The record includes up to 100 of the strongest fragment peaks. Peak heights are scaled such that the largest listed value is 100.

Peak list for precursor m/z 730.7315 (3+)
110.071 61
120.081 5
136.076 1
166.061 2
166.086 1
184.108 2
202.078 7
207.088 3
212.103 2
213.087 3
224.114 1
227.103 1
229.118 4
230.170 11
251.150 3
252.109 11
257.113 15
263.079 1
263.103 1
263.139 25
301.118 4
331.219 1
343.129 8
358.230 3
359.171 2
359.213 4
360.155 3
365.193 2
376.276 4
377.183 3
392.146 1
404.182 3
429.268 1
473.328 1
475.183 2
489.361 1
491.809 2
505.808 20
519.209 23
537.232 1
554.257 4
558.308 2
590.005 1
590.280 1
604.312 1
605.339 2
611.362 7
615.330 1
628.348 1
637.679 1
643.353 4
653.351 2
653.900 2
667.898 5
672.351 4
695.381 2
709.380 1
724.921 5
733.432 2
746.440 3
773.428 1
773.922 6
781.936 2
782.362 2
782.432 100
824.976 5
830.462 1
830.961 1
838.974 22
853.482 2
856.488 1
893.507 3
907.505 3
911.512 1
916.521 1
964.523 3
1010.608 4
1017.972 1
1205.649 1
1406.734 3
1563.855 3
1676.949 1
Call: (tmt)-EFFK(tmt)PNLNDIHNPF
Certainty: 0.99
Modified residues: a TMT 6/10/11-plex tag on the N-terminus and a TMT 6/10/11-plex tag on K4
Formula: C98[13C]8H154N22[15N]2O26
Precursor mass error: +2.3 ppm
Bonds covered: 10 of 13
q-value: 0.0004
Observed mass: 2189.173 Da
Cleavage: one end was not made by the enzyme
Fragment matches: imm. H (110.071); imm. F (120.081); y1 (166.086); internal PN-28 (184.108); internal PN (212.103); internal HN-28 (224.114); internal DI (229.118); whole tag (230.170); internal IH (251.150); internal HN (252.109); y2 (263.139); a1 (331.219); y3-18 (359.171); b1 (359.213); y3-17 (360.155); internal IHN (365.193); y3 (377.183); b4(2+) (505.808); internal PNLND (554.257); b3 (653.351); b7(2+) (667.898); b8(2+) (724.921); b9-18(2+) (773.428); b9-17(2+) (773.922); b9(2+) (782.432); b10-17(2+) (830.462); b10-17(2+) iso1 (830.961); b10(2+) (838.974); b11(2+) (907.505); b12(2+) (964.523); b4 (1010.608); b9 (1563.855); b10 (1676.949)

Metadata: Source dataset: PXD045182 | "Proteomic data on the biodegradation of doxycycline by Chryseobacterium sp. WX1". Organism(s): Chryseobacterium sp. P567. Experimental condition: strain: WX1; material: cells; time: 24 h; medium: doxycycline degradation medium. Protein cleavage by trypsin. MS/MS on Orbitrap Exploris 480, fragmentation by HCD.